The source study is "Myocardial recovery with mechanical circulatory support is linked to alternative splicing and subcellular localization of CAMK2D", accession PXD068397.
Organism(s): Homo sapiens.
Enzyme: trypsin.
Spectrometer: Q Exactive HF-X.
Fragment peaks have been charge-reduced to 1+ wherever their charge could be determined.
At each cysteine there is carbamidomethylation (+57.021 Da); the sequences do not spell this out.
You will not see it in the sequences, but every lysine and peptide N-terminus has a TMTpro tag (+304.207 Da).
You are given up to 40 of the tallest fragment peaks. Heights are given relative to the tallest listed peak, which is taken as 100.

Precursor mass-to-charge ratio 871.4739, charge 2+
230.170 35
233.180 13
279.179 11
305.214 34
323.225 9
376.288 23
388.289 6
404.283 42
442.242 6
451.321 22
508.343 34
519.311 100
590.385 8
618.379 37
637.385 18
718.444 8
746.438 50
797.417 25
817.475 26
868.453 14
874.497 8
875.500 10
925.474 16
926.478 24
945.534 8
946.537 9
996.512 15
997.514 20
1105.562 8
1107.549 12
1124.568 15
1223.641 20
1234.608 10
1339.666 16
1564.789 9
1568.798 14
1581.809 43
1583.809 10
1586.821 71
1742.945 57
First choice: VDVQAGACEGK, probability 0.99
Mods: only the fixed ones; Molecular formula: C61[13C]14H126N16[15N]4O24S; Mass error: +0.4 ppm; Intensity explained: 61%; Bond coverage: 10 of 10; Stretches of unproven order: none
Fragment matches:
mz,ion
519.311,b(2)
746.438,b(4)
404.283,b(1)
618.379,b(3)
508.343,y(2)
305.214,intact tag
817.475,b(5)
797.417,y(4)
376.288,a(1)
451.321,y(1)
1223.641,y(9)
637.385,y(3)
925.474,y(6)
996.512,y(7)
1124.568,y(8)
868.453,y(5)
1107.549,y(8)-NH3
1234.608,b(9)
946.537,b(7) iso1
718.444,a(4)
874.497,b(6)
1105.562,b(8)
590.385,a(3)
945.534,b(7)